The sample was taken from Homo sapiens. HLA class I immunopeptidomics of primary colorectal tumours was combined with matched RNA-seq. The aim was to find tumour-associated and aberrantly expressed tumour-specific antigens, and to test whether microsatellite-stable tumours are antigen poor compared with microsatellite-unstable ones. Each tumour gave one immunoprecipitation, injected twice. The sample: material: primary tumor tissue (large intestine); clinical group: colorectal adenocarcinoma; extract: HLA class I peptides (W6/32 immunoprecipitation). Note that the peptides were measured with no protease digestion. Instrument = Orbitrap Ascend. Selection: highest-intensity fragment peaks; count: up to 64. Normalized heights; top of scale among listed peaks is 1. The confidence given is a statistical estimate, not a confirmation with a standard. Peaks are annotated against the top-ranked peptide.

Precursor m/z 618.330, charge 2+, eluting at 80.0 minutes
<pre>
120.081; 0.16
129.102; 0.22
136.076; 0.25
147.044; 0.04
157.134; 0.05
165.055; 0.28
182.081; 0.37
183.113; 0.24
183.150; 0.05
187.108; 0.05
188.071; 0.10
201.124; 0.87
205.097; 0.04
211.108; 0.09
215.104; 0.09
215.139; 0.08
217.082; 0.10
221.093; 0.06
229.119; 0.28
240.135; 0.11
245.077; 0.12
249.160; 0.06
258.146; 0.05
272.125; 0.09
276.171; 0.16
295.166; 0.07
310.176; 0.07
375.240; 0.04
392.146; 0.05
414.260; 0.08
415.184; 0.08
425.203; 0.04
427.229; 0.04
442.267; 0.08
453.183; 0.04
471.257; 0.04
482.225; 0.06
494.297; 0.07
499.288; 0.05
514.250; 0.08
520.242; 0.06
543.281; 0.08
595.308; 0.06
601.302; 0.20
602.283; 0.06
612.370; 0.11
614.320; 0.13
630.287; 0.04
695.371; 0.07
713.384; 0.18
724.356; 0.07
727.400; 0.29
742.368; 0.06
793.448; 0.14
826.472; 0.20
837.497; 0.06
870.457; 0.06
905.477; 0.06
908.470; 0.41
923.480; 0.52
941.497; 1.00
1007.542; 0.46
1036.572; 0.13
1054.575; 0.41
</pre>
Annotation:
ion	m/z
y1	182.081
y2	295.166
y4	494.297
y7	793.448
y8	908.470
y9	1007.542
b2	229.119
b7	742.368
b8	870.457
b9	941.497
b10	1054.575
b2-H2O	211.108
b3-H2O	310.176
b4-H2O	425.203
b5-H2O	482.225
b6-H2O	595.308
b7-H2O	724.356
b9-H2O	923.480
b10-H2O	1036.572
a2	201.124
internal VD-CO	187.108
internal VD	215.104
internal EK-H2O	240.135
internal EK	258.146
internal VDG	272.125
internal DGLE	415.184
internal LEKA	442.267
imm Y	136.076
Proposed sequence: EVVDGLEKAIY
Probability correct: 99%
Not ruled out: n/a
Mods: none
Chemical formula: C56H90N12O19
Calculated monoisotopic mass: 1234.6445 Da
Share of listed intensity explained: 62%
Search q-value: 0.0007
Protein match: Catechol O-methyltransferase (COMT, P21964)
Order taken from the database: E1-V2, G5-E7